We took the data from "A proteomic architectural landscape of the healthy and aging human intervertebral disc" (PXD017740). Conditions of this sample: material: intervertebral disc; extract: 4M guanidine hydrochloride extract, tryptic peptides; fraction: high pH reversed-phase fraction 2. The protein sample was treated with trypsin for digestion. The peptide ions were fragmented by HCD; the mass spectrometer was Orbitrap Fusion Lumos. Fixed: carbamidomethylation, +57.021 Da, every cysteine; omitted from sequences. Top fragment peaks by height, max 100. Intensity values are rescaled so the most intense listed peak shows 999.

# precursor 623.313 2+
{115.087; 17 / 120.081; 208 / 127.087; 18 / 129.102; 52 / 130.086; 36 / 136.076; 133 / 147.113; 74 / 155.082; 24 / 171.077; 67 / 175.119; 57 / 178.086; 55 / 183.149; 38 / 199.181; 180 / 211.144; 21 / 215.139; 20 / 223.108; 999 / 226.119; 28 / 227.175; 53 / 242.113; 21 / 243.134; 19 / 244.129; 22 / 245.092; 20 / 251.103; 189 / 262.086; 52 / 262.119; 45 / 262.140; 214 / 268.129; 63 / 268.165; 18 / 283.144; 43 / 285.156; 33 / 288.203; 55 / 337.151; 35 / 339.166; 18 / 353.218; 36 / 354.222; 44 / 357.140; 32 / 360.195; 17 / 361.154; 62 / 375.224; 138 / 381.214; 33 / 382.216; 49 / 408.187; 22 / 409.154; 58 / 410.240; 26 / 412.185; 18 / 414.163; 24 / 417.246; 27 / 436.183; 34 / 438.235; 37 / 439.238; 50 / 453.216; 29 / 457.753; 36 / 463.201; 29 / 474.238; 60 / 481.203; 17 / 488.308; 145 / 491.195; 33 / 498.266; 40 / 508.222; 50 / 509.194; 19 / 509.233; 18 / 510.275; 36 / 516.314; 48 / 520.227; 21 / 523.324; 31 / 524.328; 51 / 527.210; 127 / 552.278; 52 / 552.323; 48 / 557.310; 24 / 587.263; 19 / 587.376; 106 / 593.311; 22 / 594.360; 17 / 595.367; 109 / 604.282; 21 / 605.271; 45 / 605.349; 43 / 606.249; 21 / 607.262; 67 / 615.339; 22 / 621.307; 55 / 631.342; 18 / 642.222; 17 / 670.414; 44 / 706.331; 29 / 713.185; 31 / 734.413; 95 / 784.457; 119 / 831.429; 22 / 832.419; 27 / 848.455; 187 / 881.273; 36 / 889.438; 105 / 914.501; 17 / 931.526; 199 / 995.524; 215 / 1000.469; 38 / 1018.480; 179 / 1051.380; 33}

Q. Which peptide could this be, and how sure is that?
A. SYFNM(ox)VLIDK (prob. 99%)

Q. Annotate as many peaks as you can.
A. 120.081 = immonium F | 129.102 = y1-H2O | 130.086 = y1-NH3 | 136.076 = immonium Y | 147.113 = y1 | 199.181 = internal-LI-CO | 223.108 = a2 | 227.175 = internal-LI | 244.129 = y2-H2O | 251.103 = b2 | 262.086 = internal-NM(ox) | 262.119 = internal-FN | 262.140 = y2 | 360.195 = internal-M(ox)VL | 361.154 = internal-NM(ox)V | 375.224 = y3 | 409.154 = internal-FNM(ox) | 474.238 = internal-NM(ox)VL | 488.308 = y4 | 498.266 = y8^2 | 508.222 = internal-FNM(ox)V | 587.376 = y5 | 642.222 = b5-NH3 | 670.414 = y6-CH4SO | 734.413 = y6 | 784.457 = y7-CH4SO | 831.429 = y7-NH3 | 848.455 = y7 | 931.526 = y8-CH4SO | 995.524 = y8

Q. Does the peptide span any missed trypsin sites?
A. No missed cleavages.

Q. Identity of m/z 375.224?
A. What appears at m/z 375.224 is y3, namely the last 3 residues (IDK), charge 1+.

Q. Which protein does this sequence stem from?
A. Sushi repeat-containing protein SRPX2 (SRPX2, O60687), residues 414 to 423.

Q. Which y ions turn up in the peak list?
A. y1, y2, y3, y4, y5, y6, y7 and y8.